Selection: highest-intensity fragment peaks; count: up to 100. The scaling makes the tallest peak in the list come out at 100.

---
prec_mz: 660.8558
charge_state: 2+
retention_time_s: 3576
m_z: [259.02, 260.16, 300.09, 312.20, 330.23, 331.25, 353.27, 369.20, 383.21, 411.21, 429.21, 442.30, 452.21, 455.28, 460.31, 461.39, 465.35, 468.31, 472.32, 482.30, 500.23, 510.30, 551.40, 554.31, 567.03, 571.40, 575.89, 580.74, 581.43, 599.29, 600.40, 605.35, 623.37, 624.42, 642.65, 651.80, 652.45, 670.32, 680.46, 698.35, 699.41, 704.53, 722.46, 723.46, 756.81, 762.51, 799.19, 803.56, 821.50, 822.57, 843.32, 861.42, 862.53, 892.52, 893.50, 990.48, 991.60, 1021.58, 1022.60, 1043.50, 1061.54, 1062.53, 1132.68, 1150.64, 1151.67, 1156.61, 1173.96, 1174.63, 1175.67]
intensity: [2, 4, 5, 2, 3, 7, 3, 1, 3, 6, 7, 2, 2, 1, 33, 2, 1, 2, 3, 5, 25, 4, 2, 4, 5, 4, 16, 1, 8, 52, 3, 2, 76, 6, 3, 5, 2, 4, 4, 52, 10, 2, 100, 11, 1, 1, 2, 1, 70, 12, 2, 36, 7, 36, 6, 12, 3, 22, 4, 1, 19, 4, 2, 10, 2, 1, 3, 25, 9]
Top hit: GLEEAVVYEALK (firm, 99%)
Molecular formula: C60H97N13O20
Calculated mass: 1319.6973 Da
Error: -0.2 ppm
Bond coverage: 10 of 11
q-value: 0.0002
Annotated peaks:
| m/z | ion |
|---|---|
| 260.16 | y2 |
| 300.09 | b3 |
| 331.25 | y3 |
| 411.21 | b4-H2O |
| 429.21 | b4 |
| 442.30 | y4-H2O |
| 460.31 | y4 |
| 461.39 | y4 isotope |
| 472.32 | a5 |
| 482.30 | b5-H2O |
| 500.23 | b5 |
| 571.40 | a6 |
| 575.89 | y10^2+ |
| 581.43 | b6-H2O |
| 599.29 | b6 |
| 600.40 | b6 isotope |
| 623.37 | y5 |
| 624.42 | y5 isotope |
| 680.46 | b7-H2O |
| 698.35 | b7 |
| 699.41 | b7 isotope |
| 704.53 | y6-H2O |
| 722.46 | y6 |
| 723.46 | y6 isotope |
| 821.50 | y7 |
| 822.57 | y7 isotope |
| 861.42 | b8 |
| 862.53 | b8 isotope |
| 892.52 | y8 |
| 893.50 | y8 isotope |
| 990.48 | b9 |
| 991.60 | b9 isotope |
| 1021.58 | y9 |
| 1022.60 | y9 isotope |
| 1043.50 | b10-H2O |
| 1061.54 | b10 |
| 1062.53 | b10 isotope |
| 1150.64 | y10 |
| 1151.67 | y10 isotope |
| 1156.61 | b11-H2O |
| 1174.63 | b11 |
| 1175.67 | b11 isotope |

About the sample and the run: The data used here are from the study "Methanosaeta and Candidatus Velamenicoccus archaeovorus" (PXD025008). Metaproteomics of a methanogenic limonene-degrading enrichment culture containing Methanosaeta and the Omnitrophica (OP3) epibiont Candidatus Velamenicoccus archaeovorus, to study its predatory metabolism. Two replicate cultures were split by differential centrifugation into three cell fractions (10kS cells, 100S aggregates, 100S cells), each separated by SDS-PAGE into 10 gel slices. enzyme=trypsin. Acquired on LTQ Orbitrap Velos with CID. Fragments were measured at unit resolution, so match them within 0.5 m/z.